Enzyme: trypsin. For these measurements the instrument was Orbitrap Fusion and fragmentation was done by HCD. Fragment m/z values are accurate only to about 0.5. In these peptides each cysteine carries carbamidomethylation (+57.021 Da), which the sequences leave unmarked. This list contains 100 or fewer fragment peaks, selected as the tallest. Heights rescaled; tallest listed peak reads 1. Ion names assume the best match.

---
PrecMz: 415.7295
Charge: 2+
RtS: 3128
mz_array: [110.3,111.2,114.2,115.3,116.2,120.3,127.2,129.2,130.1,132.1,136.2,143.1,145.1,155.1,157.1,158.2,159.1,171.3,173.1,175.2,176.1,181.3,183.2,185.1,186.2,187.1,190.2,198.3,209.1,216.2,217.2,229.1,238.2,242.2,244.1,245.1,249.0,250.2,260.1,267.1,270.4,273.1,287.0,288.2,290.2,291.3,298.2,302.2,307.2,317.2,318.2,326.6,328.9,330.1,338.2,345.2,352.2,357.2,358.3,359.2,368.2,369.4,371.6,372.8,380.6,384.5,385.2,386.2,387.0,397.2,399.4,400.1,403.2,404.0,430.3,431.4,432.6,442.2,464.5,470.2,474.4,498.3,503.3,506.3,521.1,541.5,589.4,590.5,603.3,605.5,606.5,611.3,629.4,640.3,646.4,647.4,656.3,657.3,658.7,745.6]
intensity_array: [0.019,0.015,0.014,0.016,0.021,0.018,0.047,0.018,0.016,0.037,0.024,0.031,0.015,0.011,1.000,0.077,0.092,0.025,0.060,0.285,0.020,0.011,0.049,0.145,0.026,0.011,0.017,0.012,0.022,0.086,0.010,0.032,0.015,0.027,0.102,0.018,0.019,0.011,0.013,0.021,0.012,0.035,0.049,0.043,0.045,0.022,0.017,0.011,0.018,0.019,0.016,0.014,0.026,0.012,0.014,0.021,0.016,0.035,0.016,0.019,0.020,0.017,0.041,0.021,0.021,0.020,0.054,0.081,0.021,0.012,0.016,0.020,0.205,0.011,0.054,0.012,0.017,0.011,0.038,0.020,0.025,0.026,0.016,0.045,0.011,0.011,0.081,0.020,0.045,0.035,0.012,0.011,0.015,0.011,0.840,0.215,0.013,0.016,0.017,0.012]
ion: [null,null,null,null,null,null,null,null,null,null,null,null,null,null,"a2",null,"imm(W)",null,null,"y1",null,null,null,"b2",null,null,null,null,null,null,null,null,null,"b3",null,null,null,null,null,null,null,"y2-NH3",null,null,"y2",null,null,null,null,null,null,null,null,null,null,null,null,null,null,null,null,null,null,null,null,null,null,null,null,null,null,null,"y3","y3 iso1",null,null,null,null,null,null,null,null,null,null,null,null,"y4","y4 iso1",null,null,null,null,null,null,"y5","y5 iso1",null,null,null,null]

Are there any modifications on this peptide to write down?
No reportable modification.

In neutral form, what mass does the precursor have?
In daltons, 829.444, from (m/z − 1.00728) × 2.

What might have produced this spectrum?
AIGWLDR [0.99]

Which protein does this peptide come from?
DEAD-box ATP-dependent RNA helicase RhpA (Mchl_2794, B7KPP7), residues 500 to 506.

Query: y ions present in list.
y1, y2, y3, y4 and y5.